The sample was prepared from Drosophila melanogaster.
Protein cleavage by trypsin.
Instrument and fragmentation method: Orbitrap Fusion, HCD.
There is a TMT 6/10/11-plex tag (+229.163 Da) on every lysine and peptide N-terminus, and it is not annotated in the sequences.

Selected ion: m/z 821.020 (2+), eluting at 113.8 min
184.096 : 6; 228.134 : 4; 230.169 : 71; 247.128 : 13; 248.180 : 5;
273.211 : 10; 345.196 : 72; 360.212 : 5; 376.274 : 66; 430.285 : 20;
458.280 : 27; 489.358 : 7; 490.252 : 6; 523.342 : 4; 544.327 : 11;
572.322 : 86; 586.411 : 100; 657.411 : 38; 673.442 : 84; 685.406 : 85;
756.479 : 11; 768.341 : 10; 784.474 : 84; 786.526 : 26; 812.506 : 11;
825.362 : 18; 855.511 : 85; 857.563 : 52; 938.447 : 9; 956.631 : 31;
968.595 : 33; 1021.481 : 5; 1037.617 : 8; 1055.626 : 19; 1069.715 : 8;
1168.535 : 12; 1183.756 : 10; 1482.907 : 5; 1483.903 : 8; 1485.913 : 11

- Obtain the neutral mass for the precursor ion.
  Take the m/z, subtract 1.00728, multiply what remains by 2, and you get 1640.025 Da.

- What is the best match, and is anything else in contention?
  DINLVAISPLK
Assignment confidence: near certain
Also possible: -

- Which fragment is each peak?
  int(IN) (228.13); intact tag (230.17); b_1 (345.20); y_1 (376.27); a_2 (430.29); b_2 (458.28); y_2 (489.36); a_3 (544.33); b_3 (572.32); y_3 (586.41); a_4 (657.41); y_4 (673.44); b_4 (685.41); a_5 (756.48); b_5 (784.47); y_5 (786.53); precursor-NH3++ (812.51); b_6 (855.51); y_6 (857.56); y_7 (956.63); b_7 (968.60); b_8-H2O (1037.62); b_8 (1055.63); y_8 (1069.72); y_9 (1183.76)

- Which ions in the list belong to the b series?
  b1, b2, b3, b4, b5, b6, b7 and b8.

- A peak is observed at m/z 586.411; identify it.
  The signal at m/z 586.411 corresponds to y_3, namely the last 3 residues (PLK), charge 1+.